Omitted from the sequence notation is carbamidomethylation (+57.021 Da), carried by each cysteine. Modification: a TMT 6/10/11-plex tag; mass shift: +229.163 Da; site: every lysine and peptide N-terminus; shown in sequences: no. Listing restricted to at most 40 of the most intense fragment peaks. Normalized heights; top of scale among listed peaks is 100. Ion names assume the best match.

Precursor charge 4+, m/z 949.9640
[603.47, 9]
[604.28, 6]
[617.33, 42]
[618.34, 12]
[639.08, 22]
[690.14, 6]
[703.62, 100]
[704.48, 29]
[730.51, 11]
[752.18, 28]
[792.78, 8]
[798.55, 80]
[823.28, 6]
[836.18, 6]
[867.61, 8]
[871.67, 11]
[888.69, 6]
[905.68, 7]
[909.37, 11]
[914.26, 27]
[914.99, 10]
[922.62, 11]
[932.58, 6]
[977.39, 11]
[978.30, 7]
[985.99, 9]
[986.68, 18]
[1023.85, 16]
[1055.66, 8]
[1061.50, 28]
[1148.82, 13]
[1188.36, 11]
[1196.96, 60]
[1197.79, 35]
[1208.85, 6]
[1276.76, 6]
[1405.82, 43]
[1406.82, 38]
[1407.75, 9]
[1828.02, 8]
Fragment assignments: 617.33 y5+; 730.51 y6+; 867.61 y7+; 1055.66 y9+; 914.26 y16++; 1196.96 y22++; 603.47 b6++; 1276.76 b7+; 639.08 b7++; 1405.82 b8+; 703.62 b8++; 752.18 b9++; 836.18 b11++; 871.67 b12++; 985.99 b14++; 618.34 y5+ iso1; 1406.82 b8+ iso1
Leading candidate: KCEAEEAEPPAATQPQTSETQTSHLPESER, probable, 90%
Mods: only the fixed ones
Monoisotopic mass: 3795.8263 Da
Mass error: +0.2 ppm
Backbone bonds with an ion: 11 of 29
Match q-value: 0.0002
Protein: Apoptotic chromatin condensation inducer in the nucleus (ACIN1, Q9UKV3)
Observed mass: 3795.827 Da
Residues the ladder does not order: K1-E6, P10-A11, T13-Q14, P15-Q21, T22-S23, P26-R30

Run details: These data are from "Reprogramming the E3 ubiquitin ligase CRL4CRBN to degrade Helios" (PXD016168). Material from Homo sapiens was analysed. The sample: run type: fraction series; strain: Jurkat; material: cells; health: T-cell acute lymphoblastic leukemia cell line; time: 4 hours; tmt channels: vehicle (DMSO) x3, ALV1 1 µM, ALV2 1 µM; fraction: 18. Protease used: trypsin. Which instrument and fragmentation? Orbitrap Fusion Lumos and CID. MS2 resolution: low (0.5 m/z tolerance).